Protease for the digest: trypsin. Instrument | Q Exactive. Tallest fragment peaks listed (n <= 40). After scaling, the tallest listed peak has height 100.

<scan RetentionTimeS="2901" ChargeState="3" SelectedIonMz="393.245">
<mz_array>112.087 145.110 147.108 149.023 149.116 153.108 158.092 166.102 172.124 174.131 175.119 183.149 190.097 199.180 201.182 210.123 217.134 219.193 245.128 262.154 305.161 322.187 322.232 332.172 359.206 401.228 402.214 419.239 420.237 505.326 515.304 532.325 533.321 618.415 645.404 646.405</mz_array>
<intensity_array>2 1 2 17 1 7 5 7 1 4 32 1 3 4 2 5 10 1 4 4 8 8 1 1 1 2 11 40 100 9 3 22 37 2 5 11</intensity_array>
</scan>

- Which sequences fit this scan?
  {"(+304.21)-DIILPFR": "very strong, 99%"}

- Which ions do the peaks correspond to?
  175.119 = y(1) +R, 322.187 = y(2) +F, 419.239 = y(3) +P, 210.123 = y(3)(2+), 532.325 = y(4) +L, 645.404 = y(5) +I, 420.237 = b(1) +(+304.21)-D, 533.321 = b(2) +I, 646.405 = b(3) +I, 158.092 = y(1)-NH3, 305.161 = y(2)-NH3, 401.228 = y(3)-H2O, 402.214 = y(3)-NH3, 515.304 = b(2)-H2O, 505.326 = a(2), 618.415 = a(3), 217.134 = internal PF-CO, 245.128 = internal PF, 112.087 = imm R-NH3

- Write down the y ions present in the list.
  y1, y2, y3, y4 and y5.